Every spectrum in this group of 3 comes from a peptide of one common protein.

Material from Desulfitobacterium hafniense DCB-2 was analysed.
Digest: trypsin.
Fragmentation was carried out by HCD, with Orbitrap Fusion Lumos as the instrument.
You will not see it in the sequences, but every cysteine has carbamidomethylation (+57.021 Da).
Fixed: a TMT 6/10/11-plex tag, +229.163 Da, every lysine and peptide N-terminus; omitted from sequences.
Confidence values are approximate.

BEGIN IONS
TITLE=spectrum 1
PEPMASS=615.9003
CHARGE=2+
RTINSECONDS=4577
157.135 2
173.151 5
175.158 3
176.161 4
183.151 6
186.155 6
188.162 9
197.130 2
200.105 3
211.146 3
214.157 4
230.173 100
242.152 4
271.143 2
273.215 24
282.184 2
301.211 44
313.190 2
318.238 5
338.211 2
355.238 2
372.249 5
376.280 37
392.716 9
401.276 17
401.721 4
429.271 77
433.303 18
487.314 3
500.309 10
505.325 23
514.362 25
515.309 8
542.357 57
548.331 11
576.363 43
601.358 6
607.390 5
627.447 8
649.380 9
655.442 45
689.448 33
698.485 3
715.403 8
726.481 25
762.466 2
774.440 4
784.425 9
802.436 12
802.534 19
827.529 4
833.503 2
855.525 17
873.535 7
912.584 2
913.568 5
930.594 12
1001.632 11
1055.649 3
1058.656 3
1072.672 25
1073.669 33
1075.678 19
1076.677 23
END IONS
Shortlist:
* AQLLAEK: very strong, 99%
Fragment assignments: 230.173 tag ion, 429.271 b2, 542.357 b3, 655.442 b4, 301.211 b1, 576.363 y3, 376.280 y1, 689.448 y4, 726.481 b5, 514.362 a3, 273.215 a1, 505.325 y2, 802.534 y5, 855.525 b6, 401.276 a2, 930.594 y6, 627.447 a4, 913.568 y6-NH3, 607.390 parent-NH3++, 827.529 a6, 214.157 internal QL-CO, 242.152 internal QL, 487.314 y2-H2O, 698.485 a5, 355.238 internal QLL, 912.584 y6-H2O

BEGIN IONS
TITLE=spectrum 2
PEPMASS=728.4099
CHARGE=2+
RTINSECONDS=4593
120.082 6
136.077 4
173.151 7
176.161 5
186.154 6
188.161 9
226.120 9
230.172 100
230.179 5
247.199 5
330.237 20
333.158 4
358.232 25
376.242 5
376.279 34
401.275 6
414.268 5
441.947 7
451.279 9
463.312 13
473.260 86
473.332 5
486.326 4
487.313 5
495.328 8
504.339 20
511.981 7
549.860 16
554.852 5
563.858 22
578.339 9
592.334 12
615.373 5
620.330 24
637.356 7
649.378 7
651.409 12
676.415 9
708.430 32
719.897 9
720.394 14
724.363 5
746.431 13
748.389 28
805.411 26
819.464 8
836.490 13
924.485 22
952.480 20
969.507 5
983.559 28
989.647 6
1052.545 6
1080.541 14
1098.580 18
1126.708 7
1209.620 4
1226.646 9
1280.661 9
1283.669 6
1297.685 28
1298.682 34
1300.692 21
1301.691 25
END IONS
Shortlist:
* QDFQGFQK: very strong, 99%
Fragment assignments: 230.172 tag ion, 473.260 b2, 376.279 y1, 708.430 y4, 748.389 b4, 983.559 y6, 805.411 b5, 358.232 b1, 620.330 b3, 924.485 a6, 504.339 y2, 330.237 a1, 952.480 b6, 1098.580 y7, 720.394 a4, 1080.541 b7, 836.490 y5, 592.334 a3, 651.409 y3, 719.897 parent-NH3++, 819.464 y5-NH3, 120.082 imm(F), 1052.545 a7, 487.313 y2-NH3, 486.326 y2-H2O, 333.158 internal FQG

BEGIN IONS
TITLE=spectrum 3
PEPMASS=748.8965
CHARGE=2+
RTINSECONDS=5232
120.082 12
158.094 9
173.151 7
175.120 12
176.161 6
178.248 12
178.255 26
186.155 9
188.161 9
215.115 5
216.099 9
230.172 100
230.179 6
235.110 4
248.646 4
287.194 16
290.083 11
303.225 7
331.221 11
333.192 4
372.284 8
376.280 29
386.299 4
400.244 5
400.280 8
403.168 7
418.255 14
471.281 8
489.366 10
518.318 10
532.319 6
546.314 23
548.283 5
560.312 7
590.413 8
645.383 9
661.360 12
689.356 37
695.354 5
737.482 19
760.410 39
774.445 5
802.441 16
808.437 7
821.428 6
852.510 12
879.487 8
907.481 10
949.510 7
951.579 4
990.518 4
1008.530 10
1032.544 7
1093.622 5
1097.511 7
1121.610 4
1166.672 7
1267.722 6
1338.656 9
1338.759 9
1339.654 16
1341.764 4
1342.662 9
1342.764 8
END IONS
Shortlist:
* GICEIFTNTGR: very strong, 99%
Fragment assignments: 230.172 tag ion, 689.356 b4, 287.194 b1, 802.441 b5, 661.360 a4, 120.082 imm(F), 175.120 y1, 158.094 y1-NH3, 372.284 a2, 400.280 b2, 560.312 b3, 808.437 y7, 403.168 internal ICE, 1032.544 b7-H2O, 1097.511 y9, 949.510 b6, 532.319 a3, 548.283 y5, 695.354 y6, 774.445 a5, 215.115 y2-NH3, 333.192 y3

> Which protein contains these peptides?
Ribonucleoside-diphosphate reductase (Dhaf_0267, B8G0R6).

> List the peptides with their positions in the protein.
QDFQGFQK (443-450), AQLLAEK (595-601), GICEIFTNTGR (1009-1019).

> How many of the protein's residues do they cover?
Coverage by residue: 26 of 1153 (2%).